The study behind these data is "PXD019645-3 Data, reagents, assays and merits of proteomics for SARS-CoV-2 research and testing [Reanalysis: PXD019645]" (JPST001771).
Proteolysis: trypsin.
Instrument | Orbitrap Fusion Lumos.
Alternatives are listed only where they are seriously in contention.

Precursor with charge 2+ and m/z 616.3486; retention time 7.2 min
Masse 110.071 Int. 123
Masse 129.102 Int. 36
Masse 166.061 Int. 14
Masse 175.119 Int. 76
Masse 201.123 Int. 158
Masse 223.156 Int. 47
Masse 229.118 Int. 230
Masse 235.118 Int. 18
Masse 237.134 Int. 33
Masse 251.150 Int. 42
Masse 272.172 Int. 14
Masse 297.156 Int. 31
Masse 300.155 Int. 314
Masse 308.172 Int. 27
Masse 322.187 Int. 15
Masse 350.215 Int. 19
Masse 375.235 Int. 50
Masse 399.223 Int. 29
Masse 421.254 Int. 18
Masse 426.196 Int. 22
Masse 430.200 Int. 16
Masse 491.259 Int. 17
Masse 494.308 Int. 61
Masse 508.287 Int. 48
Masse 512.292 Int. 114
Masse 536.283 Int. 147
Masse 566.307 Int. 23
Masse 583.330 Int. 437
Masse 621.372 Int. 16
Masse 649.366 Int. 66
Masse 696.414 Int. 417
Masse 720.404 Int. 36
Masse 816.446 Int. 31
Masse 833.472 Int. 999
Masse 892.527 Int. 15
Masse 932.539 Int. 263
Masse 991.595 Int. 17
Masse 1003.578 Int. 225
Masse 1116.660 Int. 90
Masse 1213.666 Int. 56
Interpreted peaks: 175.12 is y1+ | 375.24 is y3+ | 512.29 is y4+ | 583.33 is y5+ | 696.41 is y6+ | 833.47 is y7+ | 932.54 is y8+ | 1003.58 is y9+ | 1116.66 is y10+ | 229.12 is b2+ | 300.16 is b3+ | 399.22 is b4+ | 536.28 is b5+ | 649.37 is b6+ | 720.40 is b7+ | 566.31 is y5-NH3+ | 816.45 is y7-NH3+ | 201.12 is a2+ | 508.29 is a5+ | 621.37 is a6+ | 223.16 is internal-HI-CO | 237.13 is internal-VH | 251.15 is internal-HI | 308.17 is internal-AVH | 322.19 is internal-HIA | 350.22 is internal-VHI | 421.25 is internal-LAVH | 110.07 is immonium H
ID: DLAVHIAHSLR
How sure: confident
Mods: none; Precursor error: -0.5 ppm; Explained intensity: 93%; Cleavages seen: 9 of 10; Neutral mass: 1230.683 Da